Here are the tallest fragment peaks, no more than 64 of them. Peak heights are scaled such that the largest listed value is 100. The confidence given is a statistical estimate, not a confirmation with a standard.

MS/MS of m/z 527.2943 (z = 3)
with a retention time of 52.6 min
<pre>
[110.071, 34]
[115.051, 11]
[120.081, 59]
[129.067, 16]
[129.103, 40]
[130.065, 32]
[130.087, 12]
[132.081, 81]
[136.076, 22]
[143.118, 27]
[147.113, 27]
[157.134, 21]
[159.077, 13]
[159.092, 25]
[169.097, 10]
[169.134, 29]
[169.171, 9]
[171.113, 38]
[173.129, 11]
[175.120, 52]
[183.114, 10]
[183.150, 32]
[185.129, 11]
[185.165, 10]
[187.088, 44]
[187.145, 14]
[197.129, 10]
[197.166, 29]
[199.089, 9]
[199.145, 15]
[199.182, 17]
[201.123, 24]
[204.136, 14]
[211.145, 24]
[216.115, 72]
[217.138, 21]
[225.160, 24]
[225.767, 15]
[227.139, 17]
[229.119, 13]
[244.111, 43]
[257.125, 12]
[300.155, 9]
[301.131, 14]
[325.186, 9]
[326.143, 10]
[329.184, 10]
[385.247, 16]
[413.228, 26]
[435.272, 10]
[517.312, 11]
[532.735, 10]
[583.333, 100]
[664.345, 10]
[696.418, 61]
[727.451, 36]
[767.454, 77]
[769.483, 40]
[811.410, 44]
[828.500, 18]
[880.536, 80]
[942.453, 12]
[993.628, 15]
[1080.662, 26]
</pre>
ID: GWGAQSLLALGLTHR (confidence 99%)
Modified residues: none | Elemental formula: C71H114N22O19 | Precursor error: -1.3 ppm | Explained intensity: 39% | Cleavages seen: 10 of 14 | Stretches of unproven order: G1-W2, A4-Q5, G11-L12, T13-H14
Ions assigned: 110.071 H immonium, 159.092 W immonium, 175.120 y1, 216.115 a2, 244.111 b2, 257.125 internal GAQ, 301.131 b3, 329.184 internal QSL, 385.247 internal SLLA, 413.228 y3, 583.333 y5, 696.418 y6, 767.454 y7, 880.536 y8, 993.628 y9, 1080.662 y10
Probably co-isolated: LMFNDFIR, charge 2, m/z 528.27; its peaks: 435.272 y3, 664.345 y5, 811.410 y6, 942.453 y7

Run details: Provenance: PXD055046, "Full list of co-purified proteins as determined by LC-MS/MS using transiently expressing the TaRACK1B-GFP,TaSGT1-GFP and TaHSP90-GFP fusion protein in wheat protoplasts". Origin (species): Triticum aestivum. Conditions of this sample: material: protoplasts; genotype: transient expression of TaSGT1-GFP; treatment: bait TaSGT1-GFP; time: 16 h after transfection; extract: immunoprecipitation eluate. The peptides result from digestion with trypsin. The spectra were recorded with HCD fragmentation.